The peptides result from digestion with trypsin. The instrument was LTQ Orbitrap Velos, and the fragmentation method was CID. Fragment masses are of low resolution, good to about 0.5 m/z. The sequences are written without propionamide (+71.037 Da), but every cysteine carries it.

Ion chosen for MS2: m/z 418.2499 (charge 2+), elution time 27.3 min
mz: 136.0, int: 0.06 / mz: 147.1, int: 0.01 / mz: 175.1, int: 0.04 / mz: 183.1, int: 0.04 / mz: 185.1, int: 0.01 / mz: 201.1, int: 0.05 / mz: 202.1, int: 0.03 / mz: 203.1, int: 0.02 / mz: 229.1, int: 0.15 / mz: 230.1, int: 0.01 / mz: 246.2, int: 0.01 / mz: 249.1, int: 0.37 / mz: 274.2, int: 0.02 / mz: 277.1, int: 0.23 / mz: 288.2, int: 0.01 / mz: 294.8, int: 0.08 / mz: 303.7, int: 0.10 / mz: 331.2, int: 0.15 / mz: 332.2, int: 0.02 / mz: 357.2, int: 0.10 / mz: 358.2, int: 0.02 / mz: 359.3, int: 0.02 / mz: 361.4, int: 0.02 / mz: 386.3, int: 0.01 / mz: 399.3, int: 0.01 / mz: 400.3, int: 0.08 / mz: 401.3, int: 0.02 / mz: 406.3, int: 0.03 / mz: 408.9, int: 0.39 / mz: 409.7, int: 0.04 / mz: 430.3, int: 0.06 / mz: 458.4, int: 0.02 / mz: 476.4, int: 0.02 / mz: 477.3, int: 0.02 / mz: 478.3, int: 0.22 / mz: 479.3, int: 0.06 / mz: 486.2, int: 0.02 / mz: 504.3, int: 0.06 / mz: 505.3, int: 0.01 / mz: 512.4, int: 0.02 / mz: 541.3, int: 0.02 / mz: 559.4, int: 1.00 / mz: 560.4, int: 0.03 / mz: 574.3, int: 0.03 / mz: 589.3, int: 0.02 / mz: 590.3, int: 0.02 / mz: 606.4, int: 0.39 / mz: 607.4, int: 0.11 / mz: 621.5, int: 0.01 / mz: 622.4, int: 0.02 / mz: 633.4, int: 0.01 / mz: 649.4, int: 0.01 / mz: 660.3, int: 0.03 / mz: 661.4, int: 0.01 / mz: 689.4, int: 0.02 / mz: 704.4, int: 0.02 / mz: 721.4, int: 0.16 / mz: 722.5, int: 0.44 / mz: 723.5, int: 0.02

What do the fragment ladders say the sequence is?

A neutral mass of 834.485 Da follows from the precursor at m/z 418.2499 with charge 2+.

In the y series, reading runs from the C-terminus and begins at water plus a proton (19.018):
y ion 430.3: +411.3 = an unresolved gap
y ion 559.4: +129.1 = E
y ion 722.5: +163.1 = Y
Step from the final y ion to the whole peptide (MH+): 113.0 = L/I

b series (read from the N-terminus; start 1.007, a proton):
b2 277.1: +276.1 = possibly E + F, or E + M(+15.99), or L/I + Y (order not shown)
b3 406.3: +129.2 = E
b5 590.3: +184.0 = possibly A + L/I, or P + S (order not shown)
b6 689.4: +99.1 = V
From the final b ion to the whole peptide (MH+ minus water): 128.1 = K/Q

Partial sequence: LYE{184.0}V(K/Q). Each L may be isoleucine.

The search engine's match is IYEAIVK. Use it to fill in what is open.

184.0 = AI (calculated 184.121)
Whole peptide: calculated 834.485 Da, measured 834.485.

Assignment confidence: 0.99
Annotation: 136.0 is imm. Y | 249.1 is a2+ | 277.1 is b2+ | 406.3 is b3+ | 408.9 is precursor-H2O++ | 430.3 is y4+ | 559.4 is y5+ | 560.4 is y5+ iso1 | 590.3 is b5+ | 689.4 is b6+ | 722.5 is y6+ | 723.5 is y6+ iso1